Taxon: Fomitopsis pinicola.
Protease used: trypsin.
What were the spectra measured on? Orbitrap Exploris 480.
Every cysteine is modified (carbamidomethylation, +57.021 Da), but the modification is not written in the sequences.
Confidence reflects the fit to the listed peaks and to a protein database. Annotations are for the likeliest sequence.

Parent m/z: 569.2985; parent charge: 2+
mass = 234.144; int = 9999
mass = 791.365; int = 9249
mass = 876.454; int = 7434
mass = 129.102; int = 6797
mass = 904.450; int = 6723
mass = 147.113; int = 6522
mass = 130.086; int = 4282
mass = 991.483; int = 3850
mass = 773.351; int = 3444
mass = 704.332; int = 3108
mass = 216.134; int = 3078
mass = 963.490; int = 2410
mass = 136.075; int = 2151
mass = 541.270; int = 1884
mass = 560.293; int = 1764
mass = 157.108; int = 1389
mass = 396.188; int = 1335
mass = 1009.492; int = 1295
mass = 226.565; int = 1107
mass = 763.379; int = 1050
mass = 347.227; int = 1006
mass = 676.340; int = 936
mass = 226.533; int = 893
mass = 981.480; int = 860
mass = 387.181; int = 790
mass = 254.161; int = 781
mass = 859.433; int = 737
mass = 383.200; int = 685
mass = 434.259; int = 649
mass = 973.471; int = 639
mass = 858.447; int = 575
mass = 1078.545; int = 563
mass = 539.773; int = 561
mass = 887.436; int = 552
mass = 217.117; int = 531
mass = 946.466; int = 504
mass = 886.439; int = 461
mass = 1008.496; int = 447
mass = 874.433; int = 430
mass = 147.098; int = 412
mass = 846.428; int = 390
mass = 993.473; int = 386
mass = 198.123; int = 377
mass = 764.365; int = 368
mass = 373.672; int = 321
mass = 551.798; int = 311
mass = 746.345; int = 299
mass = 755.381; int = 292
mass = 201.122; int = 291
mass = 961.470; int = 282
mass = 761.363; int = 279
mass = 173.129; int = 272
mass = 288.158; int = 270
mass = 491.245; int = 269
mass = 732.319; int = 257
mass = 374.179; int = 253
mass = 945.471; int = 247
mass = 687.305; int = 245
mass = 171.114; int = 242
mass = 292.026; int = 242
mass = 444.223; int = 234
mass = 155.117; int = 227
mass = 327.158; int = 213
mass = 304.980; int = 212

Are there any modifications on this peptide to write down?
Modifications to report: none.

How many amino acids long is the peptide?
Number of residues: 10.

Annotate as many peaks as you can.
129.102 y1-H2O
130.086 y1-NH3
136.075 imm Y
147.113 y1
173.129 internal SL-CO
201.122 internal SL
216.134 y2-H2O
217.117 y2-NH3
234.144 y2
254.161 b2
347.227 y3
383.200 b3
387.181 b7-H2O 2+
396.188 b7 2+
434.259 y4
491.245 y9 2+
541.270 b5
560.293 parent-H2O 2+
676.340 a6
687.305 b6-NH3
704.332 b6
755.381 y7
773.351 b7-H2O
791.365 b7
876.454 a8
886.439 b8-H2O
904.450 b8
963.490 a9
973.471 b9-H2O
981.480 y9
991.483 b9

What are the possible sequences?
{"RPESAYSLSK": 0.99}